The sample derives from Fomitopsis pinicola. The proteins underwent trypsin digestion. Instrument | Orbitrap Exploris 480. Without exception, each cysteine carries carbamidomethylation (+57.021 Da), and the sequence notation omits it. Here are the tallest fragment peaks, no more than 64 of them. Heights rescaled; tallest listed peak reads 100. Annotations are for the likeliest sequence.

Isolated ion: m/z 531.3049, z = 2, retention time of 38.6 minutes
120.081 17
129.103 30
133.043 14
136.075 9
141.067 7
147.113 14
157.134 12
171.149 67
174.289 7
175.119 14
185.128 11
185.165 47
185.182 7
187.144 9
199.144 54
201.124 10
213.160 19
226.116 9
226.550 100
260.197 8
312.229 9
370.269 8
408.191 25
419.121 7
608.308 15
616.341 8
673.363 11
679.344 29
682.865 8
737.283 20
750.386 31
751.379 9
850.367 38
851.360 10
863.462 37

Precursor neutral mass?
The value is 1060.595 Da, the product of (m/z − 1.00728) and 2.

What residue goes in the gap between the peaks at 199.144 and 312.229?
Peak-to-peak difference 113.085; matches leucine or isoleucine (L/I), residue mass 113.084.

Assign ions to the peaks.
147.113 y1; 408.191 y3; 608.308 y5; 679.344 y6; 750.386 y7; 863.462 y8; 199.144 b2; 312.229 b3; 129.103 y1-H2O; 171.149 a2; 133.043 imm. C(cam)

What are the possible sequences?
VVLAASICTK (confidence 0.99)

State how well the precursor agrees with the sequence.
m/z calculated: 531.3048. Resulting error: +0.2 ppm.

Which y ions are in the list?
y1, y3, y5, y6, y7 and y8.